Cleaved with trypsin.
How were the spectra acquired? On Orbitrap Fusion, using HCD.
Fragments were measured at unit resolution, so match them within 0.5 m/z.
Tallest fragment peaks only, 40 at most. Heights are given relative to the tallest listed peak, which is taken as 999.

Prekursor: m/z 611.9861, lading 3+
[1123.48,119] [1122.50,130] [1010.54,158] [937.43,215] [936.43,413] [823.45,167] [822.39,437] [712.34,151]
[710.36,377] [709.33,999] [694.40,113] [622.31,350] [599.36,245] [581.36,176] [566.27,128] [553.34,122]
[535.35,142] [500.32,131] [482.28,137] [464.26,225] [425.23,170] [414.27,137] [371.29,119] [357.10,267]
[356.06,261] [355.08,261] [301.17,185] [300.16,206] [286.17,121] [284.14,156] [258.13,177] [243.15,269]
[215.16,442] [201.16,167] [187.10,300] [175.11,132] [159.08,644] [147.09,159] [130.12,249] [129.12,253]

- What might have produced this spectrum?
  ELVTGVLWNLSSCDAVK 99%

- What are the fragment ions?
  {"147.09": "y1", "535.35": "y5", "622.31": "y6", "709.33": "y7", "355.08": "y7++", "822.39": "y8", "936.43": "y9", "1122.50": "y10", "243.15": "b2", "500.32": "b5", "599.36": "b6", "712.34": "b7", "129.12": "y1-H2O", "414.27": "y4-H2O", "425.23": "b4-H2O", "482.28": "b5-H2O", "581.36": "b6-H2O", "694.40": "b7-H2O", "215.16": "a2", "300.16": "y3-NH3 or b6++", "159.08": "immonium W", "710.36": "y7 isotope", "823.45": "y8 isotope", "937.43": "y9 isotope"}

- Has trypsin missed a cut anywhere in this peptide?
  There are none.

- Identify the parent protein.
  Plakophilin-4 (Pkp4, Q68FH0), residues 632 to 648.

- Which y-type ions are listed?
  y1, y5, y6, y7, y8, y9 and y10.

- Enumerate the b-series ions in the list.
  b2, b5, b6 and b7.